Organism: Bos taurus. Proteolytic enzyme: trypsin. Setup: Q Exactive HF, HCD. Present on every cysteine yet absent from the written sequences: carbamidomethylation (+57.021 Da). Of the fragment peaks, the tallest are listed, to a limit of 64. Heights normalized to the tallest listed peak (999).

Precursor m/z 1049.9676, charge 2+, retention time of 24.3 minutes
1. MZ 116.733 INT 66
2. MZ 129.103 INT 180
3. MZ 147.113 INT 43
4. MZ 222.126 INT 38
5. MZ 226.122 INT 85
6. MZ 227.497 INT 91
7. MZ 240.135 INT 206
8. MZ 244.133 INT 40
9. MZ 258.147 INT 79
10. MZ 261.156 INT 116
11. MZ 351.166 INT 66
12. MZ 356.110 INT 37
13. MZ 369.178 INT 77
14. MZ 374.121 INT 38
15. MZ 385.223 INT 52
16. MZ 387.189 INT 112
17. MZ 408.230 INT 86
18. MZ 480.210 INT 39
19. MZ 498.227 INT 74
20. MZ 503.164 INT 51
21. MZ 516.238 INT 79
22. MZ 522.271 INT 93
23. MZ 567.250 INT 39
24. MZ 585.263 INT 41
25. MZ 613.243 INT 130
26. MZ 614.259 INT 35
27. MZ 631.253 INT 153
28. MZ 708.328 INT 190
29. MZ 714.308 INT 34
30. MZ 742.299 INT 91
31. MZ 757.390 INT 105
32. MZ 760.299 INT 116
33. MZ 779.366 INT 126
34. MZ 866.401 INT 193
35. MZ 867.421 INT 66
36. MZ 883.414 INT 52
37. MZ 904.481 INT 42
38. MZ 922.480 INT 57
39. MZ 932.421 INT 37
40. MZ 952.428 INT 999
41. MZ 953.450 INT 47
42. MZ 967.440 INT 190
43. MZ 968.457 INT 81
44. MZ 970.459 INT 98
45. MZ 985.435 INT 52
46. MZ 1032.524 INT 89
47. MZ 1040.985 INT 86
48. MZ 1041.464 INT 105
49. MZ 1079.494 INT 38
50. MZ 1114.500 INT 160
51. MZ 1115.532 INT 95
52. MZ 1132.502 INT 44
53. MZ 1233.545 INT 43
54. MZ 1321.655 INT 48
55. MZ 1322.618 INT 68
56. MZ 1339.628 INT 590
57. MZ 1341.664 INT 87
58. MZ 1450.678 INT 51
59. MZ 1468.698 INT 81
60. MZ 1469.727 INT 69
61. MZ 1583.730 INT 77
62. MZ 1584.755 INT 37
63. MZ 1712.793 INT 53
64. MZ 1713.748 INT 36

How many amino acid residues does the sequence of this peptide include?
It contains 18 residues.

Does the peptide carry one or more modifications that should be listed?
No, none to report.

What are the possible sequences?
EKEEDEPQFTSAGENFNK - confident, 99%

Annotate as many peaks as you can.
mz,ion
1339.628,y12
240.135,b2-H2O
866.401,y8
708.328,y6
967.440,y9
129.103,y1-H2O
1114.500,y10
631.253,b5
613.243,b5-H2O
779.366,y7
760.299,b6
261.156,y2
387.189,b3
1041.464,parent-NH3(2+)
522.271,y4
742.299,b6-H2O
408.230,y3
1468.698,y13
516.238,b4
258.147,b2
369.178,b3-H2O
498.227,b4-H2O
1322.618,y12-NH3
985.435,y17(2+)
503.164,int EEDE
1450.678,y13-H2O
1233.545,b10
147.113,y1
244.133,y2-NH3
374.121,int EED
356.110,int EED-H2O

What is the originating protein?
Cytosol aminopeptidase (LAP3, P00727), residues 44 to 61.

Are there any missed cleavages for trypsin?
No cut occurred after K2, so the count is 1.

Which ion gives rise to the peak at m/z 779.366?
The m/z 779.366 peak is y7, meaning the last 7 residues (AGENFNK), charge 1+.

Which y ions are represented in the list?
y1, y2, y3, y4, y6, y7, y8, y9, y10, y12, y13 and y17.